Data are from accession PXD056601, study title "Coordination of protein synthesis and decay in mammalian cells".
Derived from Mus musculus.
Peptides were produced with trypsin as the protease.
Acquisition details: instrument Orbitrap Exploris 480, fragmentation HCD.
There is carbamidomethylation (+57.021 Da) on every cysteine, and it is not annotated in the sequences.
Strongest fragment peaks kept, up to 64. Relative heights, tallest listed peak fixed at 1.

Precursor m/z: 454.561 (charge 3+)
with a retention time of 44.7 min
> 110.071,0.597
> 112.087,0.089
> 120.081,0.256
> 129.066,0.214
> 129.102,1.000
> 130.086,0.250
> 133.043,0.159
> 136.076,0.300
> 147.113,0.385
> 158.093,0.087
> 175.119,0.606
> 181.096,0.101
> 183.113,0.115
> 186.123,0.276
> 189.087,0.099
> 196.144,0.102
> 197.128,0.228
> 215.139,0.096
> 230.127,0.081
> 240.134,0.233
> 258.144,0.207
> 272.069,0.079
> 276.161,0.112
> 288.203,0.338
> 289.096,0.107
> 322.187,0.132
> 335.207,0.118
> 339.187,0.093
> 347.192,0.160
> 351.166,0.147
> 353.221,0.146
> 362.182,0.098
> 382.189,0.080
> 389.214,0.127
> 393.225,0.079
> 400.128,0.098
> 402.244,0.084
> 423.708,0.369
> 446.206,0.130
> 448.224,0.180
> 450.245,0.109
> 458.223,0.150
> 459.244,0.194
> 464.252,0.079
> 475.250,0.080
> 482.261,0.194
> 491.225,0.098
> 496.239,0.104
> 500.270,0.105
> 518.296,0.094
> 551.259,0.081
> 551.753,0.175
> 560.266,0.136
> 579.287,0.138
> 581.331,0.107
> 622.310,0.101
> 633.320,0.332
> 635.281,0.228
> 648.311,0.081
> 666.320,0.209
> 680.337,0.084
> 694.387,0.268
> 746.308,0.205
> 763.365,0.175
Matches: {"EKLEVQCQAEK": "99%"}
Modifications: only the fixed ones
Theoretical neutral mass: 1360.6657 Da
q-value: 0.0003
Organism: Mus musculus
Residues whose order the peaks leave open: E1-K2, L3-E4, V5-Q6, A9-E10
Fragment matches: 147.113 y1; 347.192 y3; 475.250 y4; 635.281 y5; 258.144 b2; 500.270 b4; 129.102 y1-H2O; 130.086 y1-NH3; 458.223 y4-NH3; 746.308 y6-NH3; 240.134 b2-H2O; 353.221 b3-H2O; 482.261 b4-H2O; 581.331 b5-H2O; 133.043 imm C(cam)